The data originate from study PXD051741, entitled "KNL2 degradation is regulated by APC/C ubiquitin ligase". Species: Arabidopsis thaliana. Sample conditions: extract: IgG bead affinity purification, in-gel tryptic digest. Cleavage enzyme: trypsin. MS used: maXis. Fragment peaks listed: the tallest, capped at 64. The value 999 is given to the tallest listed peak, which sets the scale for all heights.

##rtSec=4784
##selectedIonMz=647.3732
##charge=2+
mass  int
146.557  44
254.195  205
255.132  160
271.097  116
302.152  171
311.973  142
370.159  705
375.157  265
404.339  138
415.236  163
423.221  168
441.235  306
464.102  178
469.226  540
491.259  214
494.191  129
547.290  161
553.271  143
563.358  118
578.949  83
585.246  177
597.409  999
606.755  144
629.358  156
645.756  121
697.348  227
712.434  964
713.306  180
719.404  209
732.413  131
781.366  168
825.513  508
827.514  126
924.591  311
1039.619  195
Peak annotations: 597.41 is y5 | 712.43 is y6 | 825.51 is y7 | 924.59 is y8 | 1039.62 is y9 | 255.13 is b2 | 370.16 is b3 | 469.23 is b4 | 697.35 is b6 | 441.24 is a4
Candidate sequences:
1. (+26)-LDDVIDLVIPR (prob. 90%)
Error: -1.7 ppm | Bonds covered: 5 of 10 | Residues whose order the peaks leave open: L1-D2, L7-R11